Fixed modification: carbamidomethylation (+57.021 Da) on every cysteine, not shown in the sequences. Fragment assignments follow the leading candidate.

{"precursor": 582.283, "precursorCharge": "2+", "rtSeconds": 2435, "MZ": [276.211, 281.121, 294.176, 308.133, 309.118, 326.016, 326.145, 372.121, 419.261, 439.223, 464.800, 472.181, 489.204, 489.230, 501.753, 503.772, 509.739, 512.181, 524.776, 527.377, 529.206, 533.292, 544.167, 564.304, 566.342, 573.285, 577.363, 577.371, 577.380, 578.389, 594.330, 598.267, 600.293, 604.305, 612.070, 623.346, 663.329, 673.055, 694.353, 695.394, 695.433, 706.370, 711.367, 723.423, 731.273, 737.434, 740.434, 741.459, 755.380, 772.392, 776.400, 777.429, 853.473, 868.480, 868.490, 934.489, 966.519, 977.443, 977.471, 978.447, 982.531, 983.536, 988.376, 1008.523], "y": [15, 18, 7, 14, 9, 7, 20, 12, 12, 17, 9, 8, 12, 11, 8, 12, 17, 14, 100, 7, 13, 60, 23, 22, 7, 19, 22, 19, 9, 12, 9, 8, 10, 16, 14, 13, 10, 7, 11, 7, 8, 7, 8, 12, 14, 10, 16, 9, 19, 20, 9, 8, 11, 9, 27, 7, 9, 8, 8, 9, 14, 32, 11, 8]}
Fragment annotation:
mz,ion
294.176,y2
326.145,b3-H3PO4
489.204,b4-H3PO4
533.292,precursor-H3PO4++
577.371,y5
740.434,y6
772.392,b7-H3PO4
868.490,y7
982.531,y8
Possible identities:
1) T[+79.9663]NQYGILFK (confidence 99%)
PTMs: phosphorylation on T1; Elemental formula: C51H79N12O17P; Share of listed intensity explained: 21%; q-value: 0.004; From protein: Superkiller complex protein 8 (SKIC8, Q9GZS3); Taxon: Homo sapiens; Measured neutral mass: 1162.551 Da; Order taken from the database: G5-L7, F8-K9

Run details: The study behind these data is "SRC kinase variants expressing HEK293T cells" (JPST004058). The sample comes from Homo sapiens. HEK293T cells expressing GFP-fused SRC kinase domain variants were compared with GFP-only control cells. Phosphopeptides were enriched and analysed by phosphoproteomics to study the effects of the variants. Sample conditions: strain: HEK293T; material: cell lysate; extract: TiO2 phosphopeptide enrichment. Proteins were proteolysed with trypsin.